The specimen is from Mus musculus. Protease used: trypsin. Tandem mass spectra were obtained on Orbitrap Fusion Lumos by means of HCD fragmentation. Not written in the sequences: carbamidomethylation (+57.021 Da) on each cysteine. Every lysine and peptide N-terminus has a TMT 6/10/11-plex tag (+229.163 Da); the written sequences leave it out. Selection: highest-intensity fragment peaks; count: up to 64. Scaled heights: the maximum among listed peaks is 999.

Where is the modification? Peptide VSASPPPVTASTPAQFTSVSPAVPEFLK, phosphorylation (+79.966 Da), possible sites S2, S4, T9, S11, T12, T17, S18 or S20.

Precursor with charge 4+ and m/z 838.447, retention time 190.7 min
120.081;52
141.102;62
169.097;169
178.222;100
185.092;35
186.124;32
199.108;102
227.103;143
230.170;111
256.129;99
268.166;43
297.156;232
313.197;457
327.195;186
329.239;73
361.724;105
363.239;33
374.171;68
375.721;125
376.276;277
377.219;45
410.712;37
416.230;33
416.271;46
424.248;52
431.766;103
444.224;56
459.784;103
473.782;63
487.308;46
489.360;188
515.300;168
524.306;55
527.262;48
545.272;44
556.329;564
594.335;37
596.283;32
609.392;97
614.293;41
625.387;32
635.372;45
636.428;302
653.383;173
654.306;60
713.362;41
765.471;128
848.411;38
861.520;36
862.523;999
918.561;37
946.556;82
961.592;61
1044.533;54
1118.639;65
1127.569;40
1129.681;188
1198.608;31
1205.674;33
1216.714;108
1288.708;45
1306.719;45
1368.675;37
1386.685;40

Localized to S4: VSAS[Phospho]PPPVTASTPAQFTSVSPAVPEFLK. ion(s): b2 at 416.271 and b3 at 487.308 | fits: S4 | does not fit: S2. The evidence from b4 at 654.306, b6 at 848.411 and b8 at 1044.533 fits S4 and not T9. Ion(s) b4 at 654.306, b6 at 848.411 and b8 at 1044.533: match for S4, no match for S11.

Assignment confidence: very high, 99%
Assigned peaks:
862.523,y5
556.329,b4-H3PO4
636.428,y3
376.276,y1
297.156,int PAQ
1129.681,y8
489.360,y2
653.383,b5-H3PO4
169.097,int PA
227.103,int PE
765.471,y4
230.170,tag ion
1216.714,y9
431.766,y5 2+
199.108,int TP
256.129,int SPA
946.556,b8-H3PO4
329.239,b1
374.171,int PEF
1118.639,b10-H3PO4
141.102,int PA-CO
961.592,y6
654.306,b4
444.224,int PAQF
1044.533,b8
120.081,imm. F
487.308,b3
416.271,b2
1306.719,b12-H3PO4
545.272,int PAQFT
268.166,int PAV
1127.569,b9-H2O
1386.685,b12-H2O
848.411,b6
185.092,int SP
1205.674,b11-H3PO4
1198.608,b10-H2O